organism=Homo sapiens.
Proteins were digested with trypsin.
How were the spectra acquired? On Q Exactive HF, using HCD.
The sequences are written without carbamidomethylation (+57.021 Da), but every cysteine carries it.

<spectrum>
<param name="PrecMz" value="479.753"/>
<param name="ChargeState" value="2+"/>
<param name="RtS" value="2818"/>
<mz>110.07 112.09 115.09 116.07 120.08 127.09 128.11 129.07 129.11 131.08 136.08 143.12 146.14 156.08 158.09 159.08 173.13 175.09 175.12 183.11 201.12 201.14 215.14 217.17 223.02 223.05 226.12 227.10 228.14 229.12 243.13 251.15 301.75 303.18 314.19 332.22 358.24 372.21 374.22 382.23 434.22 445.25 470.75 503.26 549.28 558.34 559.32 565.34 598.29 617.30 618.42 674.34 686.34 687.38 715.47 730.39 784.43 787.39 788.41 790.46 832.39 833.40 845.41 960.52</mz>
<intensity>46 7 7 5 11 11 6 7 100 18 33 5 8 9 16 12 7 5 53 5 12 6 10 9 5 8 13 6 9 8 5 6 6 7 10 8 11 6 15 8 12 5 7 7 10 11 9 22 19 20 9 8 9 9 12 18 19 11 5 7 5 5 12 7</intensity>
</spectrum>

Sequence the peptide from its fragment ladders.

The neutral mass is 957.491 Da for the 2+ precursor at m/z 479.753.

y series (read from the C-terminus; start 19.018, water plus a proton):
y1 175.12: +156.10 = R
y? 374.22: +199.10 = possibly A + Q
y? 503.26: +129.04 = E
y? 617.30: +114.04 = N
y? 730.39: +113.09 = L/I
y? 845.41: +115.02 = D
From the end of the y ladder to the whole peptide (MH+): 113.09 = L/I

Sequence with mass gaps: LDLNE(199.10 Da)R. Any L could be I.

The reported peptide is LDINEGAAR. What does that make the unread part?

The gap of 199.10 is GAA, calculated 199.096.
Whole peptide: calculated 957.488 Da, measured 957.491.

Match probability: 98%
Peak labels: 175.12 -> y(1) | 374.22 -> y(4) | 503.26 -> y(5) | 617.30 -> y(6) | 730.39 -> y(7) | 845.41 -> y(8) | 229.12 -> b(2) | 158.09 -> y(1)-NH3 | 201.12 -> a(2) | 470.75 -> prec-H2O++ | 112.09 -> Imm-R-NH3